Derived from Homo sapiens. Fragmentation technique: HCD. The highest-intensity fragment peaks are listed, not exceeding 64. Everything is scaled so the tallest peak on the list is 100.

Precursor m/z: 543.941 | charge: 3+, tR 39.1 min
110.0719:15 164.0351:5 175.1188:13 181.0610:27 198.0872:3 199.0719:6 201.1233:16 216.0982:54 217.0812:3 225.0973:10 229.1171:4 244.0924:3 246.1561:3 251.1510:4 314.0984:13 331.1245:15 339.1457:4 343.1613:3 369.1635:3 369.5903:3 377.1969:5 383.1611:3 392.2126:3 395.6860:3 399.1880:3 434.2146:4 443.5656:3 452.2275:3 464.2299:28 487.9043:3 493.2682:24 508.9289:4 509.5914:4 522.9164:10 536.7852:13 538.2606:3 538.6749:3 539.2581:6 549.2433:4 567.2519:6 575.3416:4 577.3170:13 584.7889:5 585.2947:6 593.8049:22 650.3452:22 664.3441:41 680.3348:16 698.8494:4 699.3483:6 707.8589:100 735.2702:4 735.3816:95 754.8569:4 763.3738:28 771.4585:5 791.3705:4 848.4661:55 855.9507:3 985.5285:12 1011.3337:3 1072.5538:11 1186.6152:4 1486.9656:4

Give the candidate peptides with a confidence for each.
SQDINSHLASLSMAR 99%

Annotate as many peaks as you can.
y13++ 707.86, y7 735.38, y8 848.47, b2 216.10, y6 664.34, y4 464.23, y14-NH3++ 763.37, y9++ 493.27, y12++ 650.35, y11++ 593.80, internal-SL 201.12, Imm-H 110.07, b3 331.12, y1 175.12, y5 577.32, y10++ 536.79, b3-NH3 314.10, y9 985.53, y10 1072.55, internal-SH 225.10, b2-NH3 199.07, y13-NH3++ 699.35, y11-NH3++ 585.29, y3 377.20, internal-HL 251.15, internal-DI 229.12, y13-H2O++ 698.85, b2-H2O 198.09, internal-DIN 343.16, precursor-NH3+++ 538.26, internal-INSH 452.23, b7-NH3++ 383.16, y2 246.16, internal-QD 244.09